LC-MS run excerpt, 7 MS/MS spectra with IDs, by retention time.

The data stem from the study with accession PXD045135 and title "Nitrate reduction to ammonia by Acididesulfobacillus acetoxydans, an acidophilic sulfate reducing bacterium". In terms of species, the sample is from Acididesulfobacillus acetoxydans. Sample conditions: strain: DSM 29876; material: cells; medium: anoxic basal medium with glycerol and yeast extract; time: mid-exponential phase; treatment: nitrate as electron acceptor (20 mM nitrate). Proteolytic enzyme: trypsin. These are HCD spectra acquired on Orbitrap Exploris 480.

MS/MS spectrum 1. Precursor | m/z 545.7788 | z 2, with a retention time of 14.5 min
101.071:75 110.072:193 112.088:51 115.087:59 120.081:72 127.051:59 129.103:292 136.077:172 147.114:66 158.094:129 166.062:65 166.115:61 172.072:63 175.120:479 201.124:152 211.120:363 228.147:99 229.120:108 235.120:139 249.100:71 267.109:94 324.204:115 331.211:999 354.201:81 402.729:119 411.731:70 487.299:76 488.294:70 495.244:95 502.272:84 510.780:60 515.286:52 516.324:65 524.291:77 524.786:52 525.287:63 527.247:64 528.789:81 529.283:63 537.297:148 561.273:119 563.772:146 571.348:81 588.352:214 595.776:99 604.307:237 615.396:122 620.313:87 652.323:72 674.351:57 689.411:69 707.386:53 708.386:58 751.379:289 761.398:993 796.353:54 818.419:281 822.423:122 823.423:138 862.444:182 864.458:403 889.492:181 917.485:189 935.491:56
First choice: VETSLGPEMK - 99%
Calculated monoisotopic mass: 1089.5376 Da
Matched intensity: 21%
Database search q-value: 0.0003
Protein: Carbamoyl phosphate synthase large chain (carB, A0A8S0X3P5)
Identified fragments: 129.103 = y1-H2O | 147.114 = y1 | 201.124 = a2 | 229.120 = b2 | 561.273 = y5 | 674.351 = y6 | 761.398 = y7 | 862.444 = y8
Probably mixed in: ARLFGTDGVR/2 at m/z 546.30, with 175.120 = y1 | 228.147 = b2 | 331.211 = y3 | 604.307 = y6 | 751.379 = y7 | 818.419 = b8 | 864.458 = y8 | 917.485 = b9

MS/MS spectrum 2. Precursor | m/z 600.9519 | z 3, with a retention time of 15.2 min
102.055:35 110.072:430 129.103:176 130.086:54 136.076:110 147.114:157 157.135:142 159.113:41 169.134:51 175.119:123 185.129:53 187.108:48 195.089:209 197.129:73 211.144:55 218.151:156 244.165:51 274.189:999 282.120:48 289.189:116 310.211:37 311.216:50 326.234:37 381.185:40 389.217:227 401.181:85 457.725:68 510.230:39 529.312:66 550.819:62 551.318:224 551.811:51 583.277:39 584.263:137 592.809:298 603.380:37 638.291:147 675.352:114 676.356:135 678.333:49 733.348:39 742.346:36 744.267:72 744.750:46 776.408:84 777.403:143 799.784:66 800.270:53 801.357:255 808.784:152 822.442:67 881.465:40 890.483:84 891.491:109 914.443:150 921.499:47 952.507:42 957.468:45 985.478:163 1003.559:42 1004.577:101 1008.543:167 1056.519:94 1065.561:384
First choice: VSMEEGSEADYAGSIKK - 90%
Calculated monoisotopic mass: 1799.8247 Da
Matched intensity: 11%
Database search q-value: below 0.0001
Identified fragments: 102.055 = Imm-E | 129.103 = y1-H2O | 130.086 = y1-NH3 | 136.076 = Imm-Y | 147.114 = y1 | 159.113 = a2 | 187.108 = b2 | 603.380 = y6 | 733.348 = y14-H2O²⁺ | 742.346 = y14²⁺ | 881.465 = y8 | 952.507 = y9
Probably mixed in: HGSVEQYLAAK/2 at m/z 601.81, with 195.089 = b2 | 218.151 = y2 | 282.120 = b3 | 381.185 = b4 | 510.230 = b5 | 638.291 = b6 | 921.499 = y8

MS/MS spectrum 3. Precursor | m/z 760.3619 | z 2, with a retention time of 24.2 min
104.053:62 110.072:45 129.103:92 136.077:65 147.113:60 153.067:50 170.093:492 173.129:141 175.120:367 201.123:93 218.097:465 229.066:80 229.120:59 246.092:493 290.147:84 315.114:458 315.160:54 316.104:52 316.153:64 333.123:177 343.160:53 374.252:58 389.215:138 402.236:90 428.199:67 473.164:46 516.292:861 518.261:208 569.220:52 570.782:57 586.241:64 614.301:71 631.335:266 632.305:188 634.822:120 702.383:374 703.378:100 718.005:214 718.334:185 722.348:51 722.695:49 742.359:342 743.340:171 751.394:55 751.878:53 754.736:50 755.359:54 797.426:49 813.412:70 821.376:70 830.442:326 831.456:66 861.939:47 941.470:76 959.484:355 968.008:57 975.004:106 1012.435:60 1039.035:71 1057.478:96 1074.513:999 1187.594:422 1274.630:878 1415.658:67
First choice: NMSIDEQALEVDR - 99%
Calculated monoisotopic mass: 1518.6984 Da
Matched intensity: 58%
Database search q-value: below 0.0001
Protein: Inosine-5'-monophosphate dehydrogenase (guaB, A0A8S0VY11)
Identified fragments: 104.053 = Imm-M | 173.129 = internal SI-CO | 175.120 = y1 | 201.123 = internal SI | 218.097 = a2 | 229.066 = b2-NH3 | 229.120 = internal ID | 246.092 = b2 | 290.147 = y2 | 315.114 = b3-H2O | 316.153 = internal SID | 333.123 = b3 | 389.215 = y3 | 428.199 = b4-H2O | 518.261 = y4 | 702.383 = y6 | 813.412 = y7-NH3 | 830.442 = y7 | 941.470 = y8-H2O | 959.484 = y8 | 1057.478 = y9-NH3 | 1074.513 = y9 | 1187.594 = y10 | 1274.630 = y11

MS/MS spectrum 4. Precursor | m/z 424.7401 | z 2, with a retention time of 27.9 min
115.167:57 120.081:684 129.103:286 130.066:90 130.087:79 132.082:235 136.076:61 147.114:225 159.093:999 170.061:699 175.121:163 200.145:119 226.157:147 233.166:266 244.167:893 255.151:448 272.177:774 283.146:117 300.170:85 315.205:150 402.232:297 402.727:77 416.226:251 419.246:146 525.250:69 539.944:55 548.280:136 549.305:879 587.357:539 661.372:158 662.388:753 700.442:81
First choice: WLFSAPK - 99%
Calculated monoisotopic mass: 847.4592 Da
Matched intensity: 66%
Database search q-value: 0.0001
Protein: ABC transporter (DEACI_0418, A0A8S0WED2)
Identified fragments: 120.081 = Imm-F | 129.103 = y1-H2O | 130.087 = y1-NH3 | 147.114 = y1 | 159.093 = Imm-W | 226.157 = y2-H2O | 244.167 = y2 | 272.177 = a2 | 300.170 = b2 | 315.205 = y3 | 402.232 = y4 | 416.226 = parent-NH3²⁺ | 419.246 = a3 | 549.305 = y5 | 662.388 = y6

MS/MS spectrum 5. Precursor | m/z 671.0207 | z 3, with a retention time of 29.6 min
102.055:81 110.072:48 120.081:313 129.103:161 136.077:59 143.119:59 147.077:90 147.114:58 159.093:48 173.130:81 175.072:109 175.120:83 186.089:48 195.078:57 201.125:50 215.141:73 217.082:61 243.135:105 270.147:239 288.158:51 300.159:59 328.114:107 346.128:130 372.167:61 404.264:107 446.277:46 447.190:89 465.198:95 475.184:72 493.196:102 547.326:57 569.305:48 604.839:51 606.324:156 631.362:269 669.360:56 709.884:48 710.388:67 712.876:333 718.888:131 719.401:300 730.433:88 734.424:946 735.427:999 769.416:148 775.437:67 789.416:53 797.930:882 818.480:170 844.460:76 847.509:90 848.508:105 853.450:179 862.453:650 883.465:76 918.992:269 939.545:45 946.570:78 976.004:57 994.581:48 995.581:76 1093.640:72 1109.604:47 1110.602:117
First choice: SSLEGLSEDFKVLSDKTR - 99%
Calculated monoisotopic mass: 2010.0269 Da
Matched intensity: 52%
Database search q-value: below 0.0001
Protein: HTH ArsR-type DNA-binding domain protein (DEACI_1475, A0A8S0WNY9)
Identified fragments: 102.055 = Imm-E | 120.081 = Imm-F | 147.077 = a2 | 173.130 = internal SL-CO | 175.072 = b2 | 175.120 = y1 | 201.125 = internal SL | 215.141 = internal LE-CO | 217.082 = internal SE | 243.135 = internal LE | 270.147 = b3-H2O | 288.158 = b3 | 300.159 = internal LEG | 404.264 = y3 | 547.326 = y9²⁺ | 604.839 = y10²⁺ | 606.324 = y5 | 669.360 = y11²⁺ | 712.876 = y12²⁺ | 719.401 = y6 | 769.416 = y13²⁺ | 789.416 = y14-NH3²⁺ | 797.930 = y14²⁺ | 818.480 = y7 | 853.450 = y15-H2O²⁺ | 862.453 = y15²⁺ | 918.992 = y16²⁺ | 946.570 = y8 | 1093.640 = y9
Probably mixed in: ETDFIPVVTYR/2 at m/z 670.35, with 346.128 = b3 | 493.196 = b4 | 734.424 = y6 | 847.509 = y7 | 994.581 = y8 | 1109.604 = y9

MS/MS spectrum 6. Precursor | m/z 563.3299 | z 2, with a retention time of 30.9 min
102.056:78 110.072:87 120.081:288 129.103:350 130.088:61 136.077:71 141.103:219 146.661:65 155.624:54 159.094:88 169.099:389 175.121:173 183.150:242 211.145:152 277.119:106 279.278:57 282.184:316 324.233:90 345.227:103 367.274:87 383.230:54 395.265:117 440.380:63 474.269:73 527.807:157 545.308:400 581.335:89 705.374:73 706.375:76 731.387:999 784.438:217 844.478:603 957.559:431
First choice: APLLWAEGIR - 99%
Calculated monoisotopic mass: 1124.6342 Da
Matched intensity: 73%
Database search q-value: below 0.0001
Protein: PAPS reductase/FAD synthetase protein (DEACI_0021, A0A8S0Y4L5)
Identified fragments: 102.056 = Imm-E | 141.103 = a2 | 159.094 = Imm-W | 169.099 = b2 | 175.121 = y1 | 183.150 = internal PL-CO | 211.145 = internal PL | 282.184 = b3 | 324.233 = internal PLL | 345.227 = y3 | 367.274 = a4 | 395.265 = b4 | 474.269 = y4 | 527.807 = y9²⁺ | 545.308 = y5 | 731.387 = y6 | 844.478 = y7 | 957.559 = y8

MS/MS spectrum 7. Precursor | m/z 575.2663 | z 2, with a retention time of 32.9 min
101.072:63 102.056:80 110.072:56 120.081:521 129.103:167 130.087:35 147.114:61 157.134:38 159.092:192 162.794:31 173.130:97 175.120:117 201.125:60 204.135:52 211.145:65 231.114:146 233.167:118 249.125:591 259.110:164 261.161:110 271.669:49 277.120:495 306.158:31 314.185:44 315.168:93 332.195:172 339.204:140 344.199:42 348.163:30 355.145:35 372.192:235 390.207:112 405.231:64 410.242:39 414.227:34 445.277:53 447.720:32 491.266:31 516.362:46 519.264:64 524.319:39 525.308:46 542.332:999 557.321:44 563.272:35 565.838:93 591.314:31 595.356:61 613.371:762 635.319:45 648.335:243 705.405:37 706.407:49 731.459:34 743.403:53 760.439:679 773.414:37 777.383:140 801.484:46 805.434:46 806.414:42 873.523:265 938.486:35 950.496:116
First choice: EGWEGWVMR - 90%
Calculated monoisotopic mass: 1148.5073 Da
Matched intensity: 11%
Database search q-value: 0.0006
Protein: Cupin domain protein (DEACI_2450, A0A8S0WZ21)
Identified fragments: 102.056 = a1 | 159.092 = Imm-W | 175.120 = y1 | 306.158 = y2 | 355.145 = b3-H2O | 405.231 = y3 | 591.314 = y4 | 648.335 = y5 | 777.383 = y6
Probably mixed in: EFLFAPLQGK/2 at m/z 575.32, with 147.114 = y1 | 204.135 = y2 | 277.120 = b2 | 332.195 = y3 | 390.207 = b3 | 445.277 = y4 | 542.332 = y5 | 613.371 = y6 | 760.439 = y7 | 873.523 = y8